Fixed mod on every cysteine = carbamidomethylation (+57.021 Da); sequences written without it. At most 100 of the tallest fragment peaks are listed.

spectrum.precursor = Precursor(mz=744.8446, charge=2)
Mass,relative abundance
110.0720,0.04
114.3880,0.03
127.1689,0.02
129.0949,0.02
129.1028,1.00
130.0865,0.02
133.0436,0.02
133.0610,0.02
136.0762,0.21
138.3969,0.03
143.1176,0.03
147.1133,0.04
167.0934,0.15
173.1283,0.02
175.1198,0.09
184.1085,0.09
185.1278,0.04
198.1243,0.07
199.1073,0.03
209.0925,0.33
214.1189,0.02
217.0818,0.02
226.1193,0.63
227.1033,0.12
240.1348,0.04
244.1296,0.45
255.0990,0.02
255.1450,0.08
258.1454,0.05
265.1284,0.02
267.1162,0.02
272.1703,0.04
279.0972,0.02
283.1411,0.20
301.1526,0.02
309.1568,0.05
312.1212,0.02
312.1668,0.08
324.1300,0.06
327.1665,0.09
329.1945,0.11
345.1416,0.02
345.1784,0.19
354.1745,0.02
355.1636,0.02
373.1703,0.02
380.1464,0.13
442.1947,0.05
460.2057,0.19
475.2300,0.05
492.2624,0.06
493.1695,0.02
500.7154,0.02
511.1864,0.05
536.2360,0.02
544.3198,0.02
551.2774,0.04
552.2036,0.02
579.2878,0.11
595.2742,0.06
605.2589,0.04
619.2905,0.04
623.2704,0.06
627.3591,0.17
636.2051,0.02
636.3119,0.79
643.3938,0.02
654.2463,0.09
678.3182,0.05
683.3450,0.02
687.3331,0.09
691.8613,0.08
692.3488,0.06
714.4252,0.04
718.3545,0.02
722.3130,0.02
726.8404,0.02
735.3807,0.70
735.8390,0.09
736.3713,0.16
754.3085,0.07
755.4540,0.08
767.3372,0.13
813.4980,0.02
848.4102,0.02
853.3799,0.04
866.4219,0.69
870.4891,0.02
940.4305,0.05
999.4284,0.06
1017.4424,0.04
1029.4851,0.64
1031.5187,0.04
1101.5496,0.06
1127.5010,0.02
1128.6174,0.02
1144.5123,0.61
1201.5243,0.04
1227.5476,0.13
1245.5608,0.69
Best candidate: DKTDYMVGSYGPR
Probability: 99%
Mods: none | Calculated monoisotopic mass: 1487.6715 Da | Mass error: +2.1 ppm | Cleavages seen: 12 of 12 | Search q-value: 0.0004 | Precursor neutral mass: 1487.675 Da | Cleavage: one end was not made by the enzyme
Labelled peaks: 136.0762: imm Y | 175.1198: y1 | 217.0818: internal-TD | 226.1193: b2-H2O | 227.1033: b2-NH3 | 244.1296: b2 | 255.1450: y2-NH3 | 272.1703: y2 | 279.0972: internal-DY | 312.1668: y3-NH3 | 327.1665: b3-H2O | 329.1945: y3 | 345.1784: b3 | 380.1464: internal-TDY | 442.1947: b4-H2O | 460.2057: b4 | 475.2300: y4-NH3 | 492.2624: y4 | 511.1864: internal-TDYM | 579.2878: y5 | 595.2742: a5 | 605.2589: b5-H2O | 619.2905: y6-NH3 | 623.2704: b5 | 636.3119: y6 | 687.3331: y12(2+) | 718.3545: y7-NH3 | 735.3807: y7 | 735.8390: p-H2O(2+) | 754.3085: b6 | 848.4102: y8-H2O | 853.3799: b7 | 866.4219: y8 | 1029.4851: y9 | 1144.5123: y10 | 1227.5476: y11-H2O | 1245.5608: y11

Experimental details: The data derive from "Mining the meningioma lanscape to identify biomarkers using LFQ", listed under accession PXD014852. The sample under study is from Homo sapiens. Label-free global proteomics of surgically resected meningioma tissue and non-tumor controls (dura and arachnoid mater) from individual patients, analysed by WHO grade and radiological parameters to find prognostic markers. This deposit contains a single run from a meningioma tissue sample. Recorded for this sample: material: brain tumor tissue; clinical group: meningioma. Digestion of the proteins employed trypsin. Which instrument and fragmentation? Q Exactive and HCD.